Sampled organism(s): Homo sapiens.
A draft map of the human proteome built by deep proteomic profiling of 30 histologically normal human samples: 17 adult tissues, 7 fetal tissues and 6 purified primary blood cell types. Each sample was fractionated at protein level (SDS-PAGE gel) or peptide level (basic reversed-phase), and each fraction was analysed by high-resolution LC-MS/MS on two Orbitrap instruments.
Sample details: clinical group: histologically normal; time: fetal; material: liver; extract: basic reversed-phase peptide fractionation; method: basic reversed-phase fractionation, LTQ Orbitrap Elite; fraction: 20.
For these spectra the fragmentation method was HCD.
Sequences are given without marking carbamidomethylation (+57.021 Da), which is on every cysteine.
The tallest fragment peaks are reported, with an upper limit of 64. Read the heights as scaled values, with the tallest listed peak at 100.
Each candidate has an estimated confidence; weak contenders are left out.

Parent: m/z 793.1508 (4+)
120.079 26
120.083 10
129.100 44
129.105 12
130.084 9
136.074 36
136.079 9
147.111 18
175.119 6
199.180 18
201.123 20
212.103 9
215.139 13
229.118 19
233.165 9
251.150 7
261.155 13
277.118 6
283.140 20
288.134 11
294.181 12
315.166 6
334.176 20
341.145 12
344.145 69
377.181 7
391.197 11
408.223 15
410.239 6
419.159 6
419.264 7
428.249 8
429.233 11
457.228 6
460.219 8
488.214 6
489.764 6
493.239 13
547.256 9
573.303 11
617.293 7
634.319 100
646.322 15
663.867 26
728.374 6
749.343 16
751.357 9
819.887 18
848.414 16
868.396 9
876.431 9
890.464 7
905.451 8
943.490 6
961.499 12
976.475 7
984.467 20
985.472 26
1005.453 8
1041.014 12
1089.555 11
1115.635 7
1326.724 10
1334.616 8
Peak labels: {"147.11": "y1 +K", "294.18": "y2 +F", "408.22": "y3 +N", "634.32": "y5 +PE", "749.34": "y6 +D", "848.41": "y7 +V", "985.47": "y8 +H", "493.24": "y8++", "751.36": "y12++", "819.89": "y13++ +H", "876.43": "y14++ +L", "984.47": "y16++ +SE", "1041.01": "y17++ +L", "229.12": "b2 +LD", "344.15": "b3 +D", "457.23": "b4 +L", "890.46": "b8", "961.50": "b9 +A", "1089.56": "b10 +Q", "129.10": "y1-H2O", "130.08": "y1-NH3", "391.20": "y3-NH3", "617.29": "y5-NH3", "943.49": "b9-H2O", "201.12": "a2", "429.23": "a4", "251.15": "int. LH", "341.15": "int. PEN", "377.18": "int. GTFA", "488.21": "int. PENF", "120.08": "F immonium"}
Potential peptides:
#1 LDDLKGTFAQLSELHCDKLHVDPENFK (0.99)
Modifications: only the fixed ones | Chemical formula: C140H217N37O45S | Calculated mass: 3168.5550 Da